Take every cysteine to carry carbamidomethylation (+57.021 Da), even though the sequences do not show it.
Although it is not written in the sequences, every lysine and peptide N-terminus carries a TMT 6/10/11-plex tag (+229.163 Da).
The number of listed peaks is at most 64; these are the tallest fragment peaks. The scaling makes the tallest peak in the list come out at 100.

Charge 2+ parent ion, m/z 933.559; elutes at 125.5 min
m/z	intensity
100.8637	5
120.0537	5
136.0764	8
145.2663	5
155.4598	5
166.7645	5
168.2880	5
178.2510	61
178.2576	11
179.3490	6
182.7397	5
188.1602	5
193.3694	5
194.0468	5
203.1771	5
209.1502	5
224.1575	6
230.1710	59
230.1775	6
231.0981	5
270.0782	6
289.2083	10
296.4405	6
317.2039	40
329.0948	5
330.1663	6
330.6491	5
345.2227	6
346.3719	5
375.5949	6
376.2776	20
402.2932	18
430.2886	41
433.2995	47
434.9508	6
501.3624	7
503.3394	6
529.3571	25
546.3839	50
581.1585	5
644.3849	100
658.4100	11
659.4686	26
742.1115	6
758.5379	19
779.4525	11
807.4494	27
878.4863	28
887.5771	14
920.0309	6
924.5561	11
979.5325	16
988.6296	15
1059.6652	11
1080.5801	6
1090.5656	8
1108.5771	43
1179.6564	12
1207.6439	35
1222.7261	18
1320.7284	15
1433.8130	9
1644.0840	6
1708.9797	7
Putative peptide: SIVDYATEVILGK (confident)
Modifications: only the fixed ones
Calculated monoisotopic mass: 1865.0916 Da
Bond coverage: 12 of 12
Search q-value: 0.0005
Protein's organism: Desulfitobacterium hafniense
Peptide ends: one end was not made by the enzyme
Order not fixed by the main ion series: none
Labelled peaks:
100.8637	5	?
120.0537	5	?
136.0764	8	imm(Y)
145.2663	5	?
155.4598	5	?
166.7645	5	?
168.2880	5	?
178.2510	61	?
178.2576	11	?
179.3490	6	?
182.7397	5	?
188.1602	5	?
193.3694	5	?
194.0468	5	?
203.1771	5	?
209.1502	5	?
224.1575	6	?
230.1710	59	tag ion
230.1775	6	?
231.0981	5	internal TE
270.0782	6	?
289.2083	10	a1
296.4405	6	?
317.2039	40	b1
329.0948	5	?
330.1663	6	internal TEV
330.6491	5	?
345.2227	6	?
346.3719	5	?
375.5949	6	?
376.2776	20	y1
402.2932	18	a2
430.2886	41	b2
433.2995	47	y2
434.9508	6	?
501.3624	7	a3
503.3394	6	?
529.3571	25	b3
546.3839	50	y3
581.1585	5	?
644.3849	100	b4
658.4100	11	?
659.4686	26	y4
742.1115	6	?
758.5379	19	y5
779.4525	11	a5
807.4494	27	b5
878.4863	28	b6
887.5771	14	y6
920.0309	6	?
924.5561	11	parent-H2O^2+
979.5325	16	b7
988.6296	15	y7
1059.6652	11	y8
1080.5801	6	a8
1090.5656	8	b8-H2O
1108.5771	43	b8
1179.6564	12	a9
1207.6439	35	b9
1222.7261	18	y9
1320.7284	15	b10
1433.8130	9	b11
1644.0840	6	?
1708.9797	7	?

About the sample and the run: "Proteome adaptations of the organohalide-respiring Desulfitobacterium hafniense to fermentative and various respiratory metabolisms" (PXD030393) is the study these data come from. The sample analysed here came from Desulfitobacterium hafniense DCB-2. Sample details: strain: DCB-2; material: cells; extract: OFF-Gel peptide fraction; fraction: 02. Proteolytic enzyme: trypsin. How were the spectra acquired? On Orbitrap Fusion Lumos, using HCD.